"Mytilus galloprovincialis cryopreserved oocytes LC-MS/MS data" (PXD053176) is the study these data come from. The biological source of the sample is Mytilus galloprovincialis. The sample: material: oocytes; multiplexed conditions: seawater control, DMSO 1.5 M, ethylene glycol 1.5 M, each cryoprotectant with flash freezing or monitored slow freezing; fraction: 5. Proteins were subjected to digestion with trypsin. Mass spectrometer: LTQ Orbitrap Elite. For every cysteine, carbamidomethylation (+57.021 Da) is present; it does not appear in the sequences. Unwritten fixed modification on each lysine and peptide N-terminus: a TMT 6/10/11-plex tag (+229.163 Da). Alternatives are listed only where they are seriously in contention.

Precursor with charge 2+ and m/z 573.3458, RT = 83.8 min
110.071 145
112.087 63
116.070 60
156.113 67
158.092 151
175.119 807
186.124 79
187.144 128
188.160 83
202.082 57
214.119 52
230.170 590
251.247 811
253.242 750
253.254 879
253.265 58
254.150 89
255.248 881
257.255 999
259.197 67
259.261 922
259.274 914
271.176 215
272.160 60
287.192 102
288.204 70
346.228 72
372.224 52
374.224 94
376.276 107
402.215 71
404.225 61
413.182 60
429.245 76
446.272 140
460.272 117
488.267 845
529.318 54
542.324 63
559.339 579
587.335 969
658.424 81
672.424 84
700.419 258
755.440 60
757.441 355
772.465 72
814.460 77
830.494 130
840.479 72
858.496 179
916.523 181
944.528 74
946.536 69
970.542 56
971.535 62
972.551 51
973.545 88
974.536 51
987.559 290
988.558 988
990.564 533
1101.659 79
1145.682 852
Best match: GSNVIGTLR
Match confidence: very strong
Also possible: none in contention
Chemical formula: C46[13C]4H89N14[15N]O15
Theoretical neutral mass: 1144.6767 Da
Mass error: +0.3 ppm
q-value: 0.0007
Protein's organism: Mytilus galloprovincialis
Precursor neutral mass: 1144.677 Da
Peak labels:
* 112.09 = imm(R-NH3)
* 158.09 = y1-NH3
* 175.12 = y1
* 230.17 = cleaved tag
* 254.15 = internal IGT-H2O
* 259.20 = a1
* 271.18 = y2-NH3
* 272.16 = internal IGT
* 287.19 = b1
* 288.20 = y2
* 346.23 = a2
* 372.22 = y3-NH3
* 374.22 = b2
* 429.25 = y4-NH3
* 446.27 = y4
* 460.27 = a3
* 488.27 = b3
* 542.32 = y5-NH3
* 559.34 = a4
* 587.34 = b4
* 658.42 = y6
* 672.42 = a5
* 700.42 = b5
* 755.44 = y7-NH3
* 757.44 = b6
* 772.47 = y7
* 830.49 = a7
* 840.48 = b7-H2O
* 858.50 = b7
* 1145.68 = precursor